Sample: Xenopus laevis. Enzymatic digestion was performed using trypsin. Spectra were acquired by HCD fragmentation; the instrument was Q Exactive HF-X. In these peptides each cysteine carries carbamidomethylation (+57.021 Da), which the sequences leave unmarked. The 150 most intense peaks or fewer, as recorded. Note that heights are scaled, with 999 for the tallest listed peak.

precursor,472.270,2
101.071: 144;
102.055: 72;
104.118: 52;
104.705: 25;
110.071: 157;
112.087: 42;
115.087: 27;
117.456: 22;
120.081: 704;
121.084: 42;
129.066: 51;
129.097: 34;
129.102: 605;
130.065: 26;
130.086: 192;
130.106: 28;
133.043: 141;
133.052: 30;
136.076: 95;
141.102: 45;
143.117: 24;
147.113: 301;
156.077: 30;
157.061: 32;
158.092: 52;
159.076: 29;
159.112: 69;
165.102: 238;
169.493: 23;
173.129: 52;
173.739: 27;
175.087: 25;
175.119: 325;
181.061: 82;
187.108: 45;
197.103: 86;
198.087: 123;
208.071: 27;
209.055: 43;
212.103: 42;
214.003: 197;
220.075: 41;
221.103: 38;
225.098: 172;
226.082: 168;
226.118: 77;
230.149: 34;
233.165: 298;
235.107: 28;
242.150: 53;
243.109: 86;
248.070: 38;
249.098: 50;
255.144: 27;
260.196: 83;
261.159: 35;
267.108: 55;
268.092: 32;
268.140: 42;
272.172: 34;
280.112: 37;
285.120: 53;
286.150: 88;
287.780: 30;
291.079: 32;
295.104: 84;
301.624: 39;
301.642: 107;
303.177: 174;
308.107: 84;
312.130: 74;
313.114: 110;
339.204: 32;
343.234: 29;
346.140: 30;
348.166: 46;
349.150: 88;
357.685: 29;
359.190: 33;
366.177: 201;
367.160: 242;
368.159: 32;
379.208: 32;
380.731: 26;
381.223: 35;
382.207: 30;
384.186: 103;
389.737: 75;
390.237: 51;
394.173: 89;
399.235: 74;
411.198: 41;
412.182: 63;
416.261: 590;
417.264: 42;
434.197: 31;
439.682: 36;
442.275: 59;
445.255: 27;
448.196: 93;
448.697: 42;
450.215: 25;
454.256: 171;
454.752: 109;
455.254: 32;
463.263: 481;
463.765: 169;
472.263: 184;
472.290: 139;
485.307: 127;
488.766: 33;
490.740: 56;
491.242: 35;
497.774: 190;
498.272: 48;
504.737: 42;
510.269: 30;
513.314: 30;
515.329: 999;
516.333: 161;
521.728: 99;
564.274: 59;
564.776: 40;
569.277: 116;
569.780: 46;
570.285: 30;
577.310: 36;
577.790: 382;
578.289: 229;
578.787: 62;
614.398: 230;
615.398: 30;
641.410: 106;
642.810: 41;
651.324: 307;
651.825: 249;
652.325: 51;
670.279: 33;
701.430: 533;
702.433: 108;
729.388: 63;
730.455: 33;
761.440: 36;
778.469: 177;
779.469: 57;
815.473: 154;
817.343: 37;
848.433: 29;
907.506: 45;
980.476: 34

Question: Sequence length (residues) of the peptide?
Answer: 8 residues in total.

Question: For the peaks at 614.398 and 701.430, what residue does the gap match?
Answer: It works out to 87.032, which fits serine (S) (residue mass 87.032).

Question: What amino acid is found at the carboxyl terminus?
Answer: R, arginine.

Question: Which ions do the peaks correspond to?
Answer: a1 (101.071), immonium R-NH3 (112.087), y1-NH3 (158.092), y1 (175.119), b2-H2O (225.098), b2-NH3 (226.082), b2 (243.109), y2-NH3 (286.150), y2 (303.177), b3-H2O (312.130), b3-NH3 (313.114), y3-NH3 (399.235), b4-H2O (411.198), b4-NH3 (412.182), y3 (416.261), y3 M+1 (417.264), precursor-H2O 2+ (463.263), precursor-H2O 2+ M+1 (463.765), b5-H2O (510.269), y4 (515.329), y4 M+1 (516.333), y5 (614.398), y5 M+1 (615.398), y6 (701.430), y6 M+1 (702.433), y7 (815.473)

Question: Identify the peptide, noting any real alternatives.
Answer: QNSVVLQR
Posterior probability: 99%